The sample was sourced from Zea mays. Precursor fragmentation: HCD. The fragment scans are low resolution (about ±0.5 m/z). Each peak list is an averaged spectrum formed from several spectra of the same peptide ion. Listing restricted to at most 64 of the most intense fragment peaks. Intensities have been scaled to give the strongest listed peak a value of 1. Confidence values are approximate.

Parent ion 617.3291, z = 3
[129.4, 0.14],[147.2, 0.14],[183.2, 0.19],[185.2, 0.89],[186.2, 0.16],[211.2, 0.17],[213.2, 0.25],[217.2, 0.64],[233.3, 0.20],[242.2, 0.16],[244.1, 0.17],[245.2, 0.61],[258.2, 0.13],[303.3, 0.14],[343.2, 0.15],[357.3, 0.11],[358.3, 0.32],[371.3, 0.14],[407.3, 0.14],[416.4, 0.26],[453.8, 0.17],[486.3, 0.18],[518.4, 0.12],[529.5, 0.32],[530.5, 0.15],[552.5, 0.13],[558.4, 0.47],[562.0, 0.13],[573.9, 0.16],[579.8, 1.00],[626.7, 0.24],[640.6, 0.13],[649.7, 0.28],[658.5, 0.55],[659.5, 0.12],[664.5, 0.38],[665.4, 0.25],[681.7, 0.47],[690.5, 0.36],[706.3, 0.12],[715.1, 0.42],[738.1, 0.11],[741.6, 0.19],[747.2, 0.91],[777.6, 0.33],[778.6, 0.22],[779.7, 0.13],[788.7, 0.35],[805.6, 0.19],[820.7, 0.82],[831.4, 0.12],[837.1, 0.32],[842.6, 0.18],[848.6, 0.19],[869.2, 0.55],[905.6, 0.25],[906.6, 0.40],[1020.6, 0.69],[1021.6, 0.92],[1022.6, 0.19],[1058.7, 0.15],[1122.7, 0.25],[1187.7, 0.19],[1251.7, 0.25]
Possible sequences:
1. IPFLQESETM[+15.9949]ELLRK 99%
Modifications: oxidation on M10; Elemental formula: C82H136N20O26S; Explained intensity: 41%; Cleavages seen: 14 of 14
Explained peaks: 579.8 y14+++, 747.2 y12++, 820.7 y13++, 869.2 y14++, 658.5 y5, 906.6 y7, 690.5 y11++, 358.3 b3, 529.5 y4, 416.4 y3, 1251.7 y10, 1122.7 y9, 626.7 y10++, 183.2 a2, 805.6 y6, 211.2 b2, 453.8 y7++, 530.5 y4 13C, 303.3 y2, 147.2 y1, 562.0 y9++, 659.5 y5 13C, 518.4 y8++, 738.1 y12-H2O++